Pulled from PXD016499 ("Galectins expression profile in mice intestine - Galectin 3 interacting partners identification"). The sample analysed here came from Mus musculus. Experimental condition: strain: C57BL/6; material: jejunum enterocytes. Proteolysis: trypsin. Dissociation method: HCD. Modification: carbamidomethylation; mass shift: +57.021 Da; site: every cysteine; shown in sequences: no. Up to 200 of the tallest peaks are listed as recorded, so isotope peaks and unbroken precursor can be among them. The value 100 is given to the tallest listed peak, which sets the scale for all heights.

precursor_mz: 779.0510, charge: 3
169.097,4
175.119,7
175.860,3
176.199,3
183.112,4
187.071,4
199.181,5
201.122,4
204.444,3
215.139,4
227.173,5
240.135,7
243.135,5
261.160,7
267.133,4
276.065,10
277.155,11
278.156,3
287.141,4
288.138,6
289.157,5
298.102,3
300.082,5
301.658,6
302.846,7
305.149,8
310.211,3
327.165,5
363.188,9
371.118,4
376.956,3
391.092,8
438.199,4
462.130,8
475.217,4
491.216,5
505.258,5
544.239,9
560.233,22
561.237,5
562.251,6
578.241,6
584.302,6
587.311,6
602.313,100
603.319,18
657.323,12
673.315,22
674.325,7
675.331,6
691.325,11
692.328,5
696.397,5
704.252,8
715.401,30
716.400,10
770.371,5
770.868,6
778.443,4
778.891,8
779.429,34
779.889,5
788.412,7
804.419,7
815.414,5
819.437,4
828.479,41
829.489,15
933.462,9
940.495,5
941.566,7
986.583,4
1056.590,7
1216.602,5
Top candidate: (+42.01)-VYEGSILEADCDILIPAASEK (prob. 85%); or anything else (prob. 15%)
Mods: acetylation on the N-terminus; Elemental formula: C102H163N23O37S; Calculated mass: 2334.1301 Da; Matched intensity: 71%; Bond coverage: 14 of 20; Protein's organism: Mus musculus; Residues the ladder does not order: V1-Y2, E3-G4, A9-D10, S19-K21
Fragment ions: 363.188: y(3) +SEK; 505.258: y(5) +AA; 602.313: y(6) +P; 301.658: y(6)²⁺; 715.401: y(7) +I; 828.479: y(8) +L; 941.566: y(9) +I; 1056.590: y(10) +D; 1216.602: y(11) +C; 305.149: b(2) +(+42.01)-VY; 491.216: b(4) +EG; 578.241: b(5) +S; 691.325: b(6) +I; 804.419: b(7) +L; 933.462: b(8) +E; 584.302: y(6)-H2O; 657.323: y(12)-H2O²⁺; 287.141: b(2)-H2O; 560.233: b(5)-H2O; 673.315: b(6)-H2O; 277.155: a(2); 169.097: internal PA; 183.112: internal SI-H2O; 187.071: internal EG; 199.181: internal IL-CO; 201.122: internal SI; 215.139: internal LE-CO; 227.173: internal IL; 240.135: internal PAA; 243.135: internal LE; 276.065: internal DC; 327.165: internal PAAS; 391.092: internal DCD; 462.130: internal ADCD; 278.156: a(2)+i; 561.237: b(5)-H2O+i; 603.319: y(6)+i; 674.325: b(6)-H2O+i; 675.331: b(6)-H2O+2i; 692.328: b(6)+i; 716.400: y(7)+i; 829.489: y(8)+i